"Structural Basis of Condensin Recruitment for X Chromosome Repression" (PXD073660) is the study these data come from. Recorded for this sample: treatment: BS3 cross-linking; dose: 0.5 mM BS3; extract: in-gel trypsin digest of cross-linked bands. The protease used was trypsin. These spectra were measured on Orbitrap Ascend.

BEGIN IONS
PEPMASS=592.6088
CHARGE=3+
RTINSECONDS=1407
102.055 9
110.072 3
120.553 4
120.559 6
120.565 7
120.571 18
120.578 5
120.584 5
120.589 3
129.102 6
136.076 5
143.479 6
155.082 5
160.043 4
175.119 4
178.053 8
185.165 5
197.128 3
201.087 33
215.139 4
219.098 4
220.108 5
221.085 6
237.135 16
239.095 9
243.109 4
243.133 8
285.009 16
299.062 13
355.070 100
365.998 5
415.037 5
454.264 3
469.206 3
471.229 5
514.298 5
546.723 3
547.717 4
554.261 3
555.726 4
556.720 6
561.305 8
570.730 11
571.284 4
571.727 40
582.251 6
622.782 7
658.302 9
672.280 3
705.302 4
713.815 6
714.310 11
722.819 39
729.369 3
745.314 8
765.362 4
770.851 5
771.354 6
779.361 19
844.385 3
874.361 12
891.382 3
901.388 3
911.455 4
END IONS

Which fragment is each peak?
- y2 +EA, 219.098
- b2 +VH, 237.135
- b5 +SEE, 582.251
- b6 +Y, 745.314
- b7 +E, 874.361
- b10++ +KNQ, 622.782
- b11++ +A, 658.302
- b12++ +E, 722.819
- b13++ +I, 779.361
- y2-H2O, 201.087
- b12-H2O++, 713.815
- b12-NH3++, 714.310
- b13-NH3++, 770.851
- a5, 554.261
- immonium E, 102.055
- immonium H, 110.072
- immonium Y, 136.076
- b13-NH3++ isotope, 771.354

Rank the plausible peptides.
VHSEEYEKNQAEIEA
Conf.: 0.99